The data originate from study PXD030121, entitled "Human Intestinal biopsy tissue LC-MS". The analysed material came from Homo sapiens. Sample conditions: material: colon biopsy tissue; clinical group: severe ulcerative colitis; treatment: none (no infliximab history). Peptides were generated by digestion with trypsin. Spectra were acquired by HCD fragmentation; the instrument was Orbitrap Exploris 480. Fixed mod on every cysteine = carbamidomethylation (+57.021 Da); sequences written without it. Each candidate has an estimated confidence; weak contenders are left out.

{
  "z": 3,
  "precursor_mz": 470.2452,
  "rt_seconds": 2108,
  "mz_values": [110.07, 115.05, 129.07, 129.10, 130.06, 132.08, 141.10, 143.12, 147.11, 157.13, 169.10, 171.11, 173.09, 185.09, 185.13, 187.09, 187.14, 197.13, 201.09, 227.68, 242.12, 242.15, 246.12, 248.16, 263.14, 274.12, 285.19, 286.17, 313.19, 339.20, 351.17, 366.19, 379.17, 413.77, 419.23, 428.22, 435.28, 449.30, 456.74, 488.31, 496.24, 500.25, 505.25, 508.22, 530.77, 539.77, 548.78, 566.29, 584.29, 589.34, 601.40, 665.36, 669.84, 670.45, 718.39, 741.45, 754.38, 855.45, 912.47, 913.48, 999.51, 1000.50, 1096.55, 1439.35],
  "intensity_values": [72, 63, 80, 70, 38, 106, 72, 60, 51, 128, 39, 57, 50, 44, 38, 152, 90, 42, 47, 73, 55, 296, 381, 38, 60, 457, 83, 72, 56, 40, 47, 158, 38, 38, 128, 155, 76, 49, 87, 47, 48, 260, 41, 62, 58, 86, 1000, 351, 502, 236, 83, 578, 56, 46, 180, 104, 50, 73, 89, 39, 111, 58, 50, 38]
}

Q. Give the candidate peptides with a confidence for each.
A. AGLAPSGHEGIRPF
Confidence: very strong, 99%

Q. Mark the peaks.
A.
263.14 → y2
589.34 → y5
718.39 → y6
855.45 → y7
428.22 → y7^2
912.47 → y8
456.74 → y8^2
999.51 → y9
500.25 → y9^2
1096.55 → y10
548.78 → y10^2
584.29 → y11^2
129.07 → b2
242.15 → b3
313.19 → b4
419.23 → y7-H2O^2
539.77 → y10-H2O^2
285.19 → a4
141.10 → internal AP-CO
143.12 → internal GL-CO
157.13 → internal LA-CO
169.10 → internal AP
171.11 → internal GL
185.09 → internal PS
185.13 → internal LA
379.17 → internal PSGH
508.22 → internal PSGHE
110.07 → imm. H

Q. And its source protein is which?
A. Acetylgalactosaminyl-O-glycosyl-glycoprotein beta-1,3-N-acetylglucosaminyltransferase (B3GNT6, Q6ZMB0), residues 319 to 332.

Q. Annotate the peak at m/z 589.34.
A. m/z 589.34, ion y5, the last 5 residues (GIRPF), charge 1+.

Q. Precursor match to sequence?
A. Error -8.6 ppm vs. calculated m/z 470.2492.